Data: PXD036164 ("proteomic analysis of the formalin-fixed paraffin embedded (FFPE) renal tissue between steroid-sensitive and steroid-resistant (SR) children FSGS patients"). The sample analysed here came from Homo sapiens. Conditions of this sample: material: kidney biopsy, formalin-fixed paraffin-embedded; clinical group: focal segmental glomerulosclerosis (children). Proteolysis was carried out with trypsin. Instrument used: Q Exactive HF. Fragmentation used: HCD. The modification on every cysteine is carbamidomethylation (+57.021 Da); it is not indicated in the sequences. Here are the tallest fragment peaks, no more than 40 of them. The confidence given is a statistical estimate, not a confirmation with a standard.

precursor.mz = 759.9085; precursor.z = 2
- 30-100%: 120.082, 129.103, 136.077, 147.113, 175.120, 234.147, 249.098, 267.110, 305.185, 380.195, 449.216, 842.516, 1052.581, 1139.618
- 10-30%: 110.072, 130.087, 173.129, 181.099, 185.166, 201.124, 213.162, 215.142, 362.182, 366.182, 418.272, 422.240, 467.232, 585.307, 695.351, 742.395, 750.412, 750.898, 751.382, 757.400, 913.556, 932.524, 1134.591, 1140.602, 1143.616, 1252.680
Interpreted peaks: 147.113: y1 +K | 422.240: y3 +FQ | 585.307: y4 +Y | 757.400: y6 +TA | 1052.581: y9 +PVV | 1139.618: y10 +S | 1252.680: y11 +L | 267.110: b2 +EH | 380.195: b3 +L | 467.232: b4 +S | 129.103: y1-H2O | 130.087: y1-NH3 | 249.098: b2-H2O | 362.182: b3-H2O | 449.216: b4-H2O | 750.898: prec-H2O 2+ | 751.382: prec-NH3 2+ | 173.129: int LS-CO | 201.124: int LS | 110.072: Imm-H | 120.082: Imm-F | 136.077: Imm-Y
Candidates, best first:
1) EHLSPVVTAYFQK [0.99]
PTMs: none
Molecular formula: C71H107N17O20
Monoisotopic mass: 1517.7878 Da
Explained intensity: 65%
Source protein: Alanine--glyoxylate aminotransferase 2, mitochondrial (AGXT2, Q9BYV1)
Organism: Homo sapiens
Order not shown by the fragments: E1-H2, P5-V7, T8-A9, F11-Q12